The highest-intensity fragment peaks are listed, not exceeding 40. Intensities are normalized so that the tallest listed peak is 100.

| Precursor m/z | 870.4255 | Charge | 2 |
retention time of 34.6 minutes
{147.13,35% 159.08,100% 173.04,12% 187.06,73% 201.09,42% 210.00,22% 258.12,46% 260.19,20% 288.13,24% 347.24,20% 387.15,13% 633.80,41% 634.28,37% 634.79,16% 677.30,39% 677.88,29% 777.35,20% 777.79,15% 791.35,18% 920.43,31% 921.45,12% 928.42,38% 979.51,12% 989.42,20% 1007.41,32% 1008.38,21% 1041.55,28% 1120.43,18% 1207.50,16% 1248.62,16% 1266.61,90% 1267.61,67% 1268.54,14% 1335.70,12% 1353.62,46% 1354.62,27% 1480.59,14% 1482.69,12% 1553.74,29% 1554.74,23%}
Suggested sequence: SVAESPQLHEEE(cam)SLK - 45%; SVAESPQLHEE(cam)ESLK - 15%; SVAESPQLHE(cam)EESLK - 15%
Localization is not certain.
Assigned peaks (top candidate): y1 at 147.13, a2 at 159.08, b2 at 187.06, b3 at 258.12, y2 at 260.19, y3 at 347.24, b4 at 387.15, y10(2+) at 633.80, y11(2+) at 677.30, y13(2+) at 777.35, y6 at 791.35, y7 at 928.42, y8 at 1041.55, b11 at 1207.50, y10-18 at 1248.62, y10 at 1266.61, y10 13C at 1267.61, y11-18 at 1335.70, y11 at 1353.62, y11 13C at 1354.62, b13 at 1480.59, y12 at 1482.69, y13 at 1553.74, y13 13C at 1554.74

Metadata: The sample was digested using trypsin. Ion dissociation was performed by HCD. MS2 resolution: low (0.5 m/z tolerance).